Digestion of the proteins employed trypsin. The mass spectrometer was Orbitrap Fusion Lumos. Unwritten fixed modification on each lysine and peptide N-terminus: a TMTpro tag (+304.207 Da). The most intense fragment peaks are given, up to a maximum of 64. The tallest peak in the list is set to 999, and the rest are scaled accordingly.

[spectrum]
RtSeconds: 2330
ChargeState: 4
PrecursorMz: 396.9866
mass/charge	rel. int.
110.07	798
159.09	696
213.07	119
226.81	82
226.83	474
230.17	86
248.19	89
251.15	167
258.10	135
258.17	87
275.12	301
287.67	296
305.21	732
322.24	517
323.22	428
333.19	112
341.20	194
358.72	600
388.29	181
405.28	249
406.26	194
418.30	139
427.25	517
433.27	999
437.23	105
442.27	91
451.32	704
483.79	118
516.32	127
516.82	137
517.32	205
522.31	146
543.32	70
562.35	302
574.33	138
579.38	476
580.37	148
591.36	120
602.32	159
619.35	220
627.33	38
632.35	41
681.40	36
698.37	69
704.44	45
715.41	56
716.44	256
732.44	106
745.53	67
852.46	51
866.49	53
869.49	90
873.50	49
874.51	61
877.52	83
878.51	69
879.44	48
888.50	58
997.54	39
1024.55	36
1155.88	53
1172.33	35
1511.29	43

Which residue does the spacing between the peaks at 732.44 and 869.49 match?
The residue mass of histidine (H) is 137.06, which matches the gap of 137.05.

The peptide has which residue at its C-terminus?
It is lysine (K).

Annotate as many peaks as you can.
110.07: imm H
159.09: imm W
251.15: int IH
275.12: int HH
305.21: tag ion
358.72: y3^2
405.28: a1
427.25: y4^2
433.27: b1
437.23: int WIH
451.32: y1
483.79: y5^2
562.35: y2-17
579.38: y2
591.36: a2
602.32: b2-17
619.35: b2
704.44: a3
715.41: b3-17
716.44: y3
732.44: b3
852.46: b4-17
869.49: b4

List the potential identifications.
QWIHHQK, probability 99%

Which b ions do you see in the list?
b1, b2, b3 and b4.